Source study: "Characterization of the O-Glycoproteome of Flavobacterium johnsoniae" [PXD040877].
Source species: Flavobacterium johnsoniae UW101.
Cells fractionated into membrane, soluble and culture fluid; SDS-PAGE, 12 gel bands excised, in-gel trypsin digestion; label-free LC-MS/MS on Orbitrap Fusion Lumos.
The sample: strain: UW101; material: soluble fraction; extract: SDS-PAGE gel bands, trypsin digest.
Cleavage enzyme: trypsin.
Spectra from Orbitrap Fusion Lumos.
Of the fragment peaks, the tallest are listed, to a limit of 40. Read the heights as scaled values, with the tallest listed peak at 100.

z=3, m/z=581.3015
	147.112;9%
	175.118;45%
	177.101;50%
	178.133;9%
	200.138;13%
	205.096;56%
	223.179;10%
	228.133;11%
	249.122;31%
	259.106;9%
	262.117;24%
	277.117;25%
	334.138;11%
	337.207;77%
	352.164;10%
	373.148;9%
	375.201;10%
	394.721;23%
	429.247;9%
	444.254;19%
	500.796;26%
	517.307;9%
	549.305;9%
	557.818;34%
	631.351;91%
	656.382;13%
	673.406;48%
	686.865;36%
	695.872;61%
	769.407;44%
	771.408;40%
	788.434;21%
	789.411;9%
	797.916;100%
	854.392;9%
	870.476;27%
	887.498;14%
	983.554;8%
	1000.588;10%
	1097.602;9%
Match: FGFEFNLVDTAGIRR (prob. 0.99)
Calculated mass: 1740.8948 Da
Precursor error: -6.9 ppm
Matched intensity: 94%
Bond coverage: 10 of 14
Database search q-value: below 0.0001
Marked peaks: 175.118 y1, 177.101 a2, 200.138 internal NL-CO, 205.096 b2, 228.133 internal NL, 249.122 internal FE-CO, 259.106 internal FE-H2O, 262.117 internal FN, 277.117 internal FE, 334.138 internal GFE, 337.207 y6++, 352.164 b3, 375.201 internal FNL, 394.721 y7++, 444.254 y8++, 500.796 y9++, 549.305 y10-NH3++, 557.818 y10++, 631.351 y11++, 656.382 y6-NH3, 673.406 y6, 686.865 y12-H2O++, 695.872 y12++, 769.407 y13++, 771.408 y7-NH3, 788.434 y7, 789.411 y14-NH3++, 797.916 y14++, 870.476 y8-NH3, 887.498 y8, 983.554 y9-NH3, 1000.588 y9, 1097.602 y10-NH3